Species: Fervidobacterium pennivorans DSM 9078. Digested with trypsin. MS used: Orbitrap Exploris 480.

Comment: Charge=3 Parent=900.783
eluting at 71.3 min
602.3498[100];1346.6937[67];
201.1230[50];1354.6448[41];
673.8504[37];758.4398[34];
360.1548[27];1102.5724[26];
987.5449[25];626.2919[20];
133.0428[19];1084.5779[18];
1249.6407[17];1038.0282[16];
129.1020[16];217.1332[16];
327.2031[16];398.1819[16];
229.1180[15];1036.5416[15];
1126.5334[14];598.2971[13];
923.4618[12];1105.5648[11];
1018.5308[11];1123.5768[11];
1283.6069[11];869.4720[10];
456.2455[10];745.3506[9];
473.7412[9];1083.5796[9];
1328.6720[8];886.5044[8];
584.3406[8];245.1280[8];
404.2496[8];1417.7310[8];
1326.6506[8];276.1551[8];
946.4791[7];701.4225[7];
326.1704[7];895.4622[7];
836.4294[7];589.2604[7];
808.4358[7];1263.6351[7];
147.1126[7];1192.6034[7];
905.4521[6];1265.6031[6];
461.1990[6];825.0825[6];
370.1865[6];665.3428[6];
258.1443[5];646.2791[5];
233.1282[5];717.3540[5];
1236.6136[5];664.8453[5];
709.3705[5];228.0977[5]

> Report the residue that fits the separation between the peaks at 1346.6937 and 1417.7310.
Taking the difference yields 71.0373, in agreement with alanine (A), residue mass 71.0371.

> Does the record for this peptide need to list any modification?
Yes. Modification list: carbamidomethylation on C11.

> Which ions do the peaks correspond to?
- y1, 147.1126
- y2, 276.1551
- y3, 404.2496
- y5, 602.3498
- y6, 701.4225
- y7, 758.4398
- y8, 886.5044
- y9, 987.5449
- y10, 1102.5724
- y11, 1249.6407
- y12, 1346.6937
- y12^2+, 673.8504
- y13, 1417.7310
- y13^2+, 709.3705
- y19^2+, 1038.0282
- y22^2+, 1236.6136
- b2, 229.1180
- b3, 326.1704
- b5, 626.2919
- b7, 836.4294
- b8, 923.4618
- b9, 1036.5416
- b10, 1123.5768
- b11, 1283.6069
- b12, 1354.6448
- y1-H2O, 129.1020
- y2-H2O, 258.1443
- y5-H2O, 584.3406
- y8-NH3, 869.4720
- y12-H2O, 1328.6720
- y12-H2O^2+, 664.8453
- y12-NH3^2+, 665.3428
- b8-H2O, 905.4521
- b9-H2O, 1018.5308
- b10-H2O, 1105.5648
- b11-H2O, 1265.6031
- b13-H2O^2+, 717.3540
- a2, 201.1230
- a5, 598.2971
- a7, 808.4358
- a8, 895.4622
- a12, 1326.6506
- internal-PF-CO, 217.1332
- internal-PF, 245.1280
- internal-PTK, 327.2031
- internal-PFD, 360.1548
- internal-PYH, 398.1819
- internal-PTKE, 456.2455
- internal-PFDT, 461.1990
- internal-PFDTQ, 589.2604
- internal-PFDTQG, 646.2791
- imm(C(cam)), 133.0428

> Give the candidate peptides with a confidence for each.
DLPYHPLSISC(+57.02)APFDTQGVPTKEK
Confidence: almost certain

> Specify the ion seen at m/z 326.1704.
m/z: 326.1704 | Ion: b3 | Description: the first 3 residues (DLP), charge 1+

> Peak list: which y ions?
y1, y2, y3, y5, y6, y7, y8, y9, y10, y11, y12, y13, y19 and y22.

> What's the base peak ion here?
The ion y5 gives the peak at m/z 602.3498; it corresponds to the last 5 residues (PTKEK), charge 1+.